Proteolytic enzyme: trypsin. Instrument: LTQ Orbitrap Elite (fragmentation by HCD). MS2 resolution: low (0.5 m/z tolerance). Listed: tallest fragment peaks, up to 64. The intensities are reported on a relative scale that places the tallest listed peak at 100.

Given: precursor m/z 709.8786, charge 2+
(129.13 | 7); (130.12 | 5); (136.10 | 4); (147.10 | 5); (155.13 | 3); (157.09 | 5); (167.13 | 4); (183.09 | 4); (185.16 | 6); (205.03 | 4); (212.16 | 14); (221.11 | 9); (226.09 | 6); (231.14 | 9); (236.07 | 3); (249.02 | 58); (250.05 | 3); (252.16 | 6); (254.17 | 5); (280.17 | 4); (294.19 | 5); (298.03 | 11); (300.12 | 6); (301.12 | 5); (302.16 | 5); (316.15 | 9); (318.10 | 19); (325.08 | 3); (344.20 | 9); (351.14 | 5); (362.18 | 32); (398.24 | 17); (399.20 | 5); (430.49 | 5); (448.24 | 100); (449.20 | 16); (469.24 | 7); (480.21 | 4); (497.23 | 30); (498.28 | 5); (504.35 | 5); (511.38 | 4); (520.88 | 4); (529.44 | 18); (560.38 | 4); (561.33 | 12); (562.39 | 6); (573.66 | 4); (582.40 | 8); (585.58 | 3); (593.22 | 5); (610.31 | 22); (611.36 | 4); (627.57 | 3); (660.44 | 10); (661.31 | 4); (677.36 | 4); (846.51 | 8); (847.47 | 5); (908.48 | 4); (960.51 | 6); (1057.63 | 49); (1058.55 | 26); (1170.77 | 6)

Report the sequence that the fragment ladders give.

The neutral mass of the precursor (m/z 709.8786, 2+) is 1417.743 Da.

Start at 19.018 (water plus a proton) and follow the y series from the C-terminus:
y1 147.10: +128.08 = K/Q
y2 294.19: +147.09 = F
y3 351.14: +56.95 = G
y4 448.24: +97.10 = P
y5 561.33: +113.09 = L/I
y6 660.44: +99.11 = V
y7 846.51: +186.07 = W
y8 960.51: +114.00 = N
y9 1057.63: +97.12 = P
y10 1170.77: +113.14 = L/I
Step from the last y ion to MH+: 247.98 = a gap that may be F + T, or M(+15.99) + T (this step gives no order)

b ladder, starting at 1.007 for a proton, read from the N-terminus:
b2 249.02: +248.01 = a gap that may be F + T, or M(+15.99) + T (this step gives no order)
b3 362.18: +113.16 = L/I

These steps get as far as <248.01>LPNWVLPGF(K/Q), leaving the gaps open. L stands for leucine or isoleucine, which have the same mass.

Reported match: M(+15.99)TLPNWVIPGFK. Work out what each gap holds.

M(+15.99)T accounts for the 248.01 gap (calc. 248.083).
Whole peptide: calculated 1417.743 Da, measured 1417.743.

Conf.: 99%
Marked peaks:
147.10  y1
294.19  y2
351.14  y3
448.24  y4
561.33  y5
660.44  y6
846.51  y7
960.51  y8
1057.63  y9
529.44  y9++
1170.77  y10
249.02  b2
362.18  b3
129.13  y1-H2O
231.14  b2-H2O
344.20  b3-H2O
221.11  a2
449.20  y4 isotope
661.31  y6 isotope
847.47  y7 isotope
1058.55  y9 isotope